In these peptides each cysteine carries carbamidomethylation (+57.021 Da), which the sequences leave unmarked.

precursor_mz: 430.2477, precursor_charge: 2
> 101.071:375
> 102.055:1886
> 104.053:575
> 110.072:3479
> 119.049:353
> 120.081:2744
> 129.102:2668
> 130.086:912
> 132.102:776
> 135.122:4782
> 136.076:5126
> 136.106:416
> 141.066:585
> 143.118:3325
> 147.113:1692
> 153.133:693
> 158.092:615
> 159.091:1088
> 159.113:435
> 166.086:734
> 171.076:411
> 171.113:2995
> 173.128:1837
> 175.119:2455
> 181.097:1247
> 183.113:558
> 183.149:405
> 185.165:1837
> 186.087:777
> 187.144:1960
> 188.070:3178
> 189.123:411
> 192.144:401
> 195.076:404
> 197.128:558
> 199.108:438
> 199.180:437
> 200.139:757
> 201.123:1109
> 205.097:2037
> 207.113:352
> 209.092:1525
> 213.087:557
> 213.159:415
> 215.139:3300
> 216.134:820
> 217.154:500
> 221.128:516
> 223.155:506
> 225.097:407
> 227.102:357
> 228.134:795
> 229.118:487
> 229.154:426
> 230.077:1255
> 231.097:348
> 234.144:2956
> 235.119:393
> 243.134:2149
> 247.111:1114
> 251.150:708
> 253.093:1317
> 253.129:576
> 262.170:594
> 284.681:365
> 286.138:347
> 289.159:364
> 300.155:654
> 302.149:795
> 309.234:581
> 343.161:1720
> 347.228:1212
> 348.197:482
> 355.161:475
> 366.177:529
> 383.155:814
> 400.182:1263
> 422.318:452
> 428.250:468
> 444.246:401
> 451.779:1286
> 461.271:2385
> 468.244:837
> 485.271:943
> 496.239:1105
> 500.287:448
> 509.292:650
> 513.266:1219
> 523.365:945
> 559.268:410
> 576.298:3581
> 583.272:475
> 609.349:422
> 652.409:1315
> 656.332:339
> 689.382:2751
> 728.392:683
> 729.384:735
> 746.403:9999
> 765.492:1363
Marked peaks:
129.10  y1-H2O
130.09  y1-NH3
143.12  a2
147.11  y1
171.11  b2
216.13  y2-H2O
234.14  y2
286.14  internal-GLD
343.16  internal-LDN
347.23  y3
400.18  internal-GLDN
444.25  y4-NH3
461.27  y4
485.27  a5
496.24  b5-NH3
513.27  b5
559.27  y5-NH3
576.30  y5
689.38  y6
728.39  y7-H2O
729.38  y7-NH3
746.40  y7
Match: LGLDNLSK
Probability: 99%
Could also be: none
Formula: C37H66N10O13 | Calculated monoisotopic mass: 858.4811 Da | Mass error: -0.3 ppm | Intensity explained: 36% | Bonds covered: 7 of 7 | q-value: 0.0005 | Protein match: Tenascin (Tnc, Q80YX1) | Measured neutral mass: 858.481 Da | Peptide ends: one end was not made by the enzyme | Residues the ladder does not order: none

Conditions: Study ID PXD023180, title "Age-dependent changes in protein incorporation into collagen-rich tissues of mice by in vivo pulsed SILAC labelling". The sample analysed here came from Mus musculus. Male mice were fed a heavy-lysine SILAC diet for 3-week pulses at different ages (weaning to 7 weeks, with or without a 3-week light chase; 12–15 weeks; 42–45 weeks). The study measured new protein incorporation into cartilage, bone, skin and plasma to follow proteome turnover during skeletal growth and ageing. Sample details: treatment: pulsed SILAC heavy lysine diet. The enzyme used for digestion was trypsin. Fragmentation type: HCD.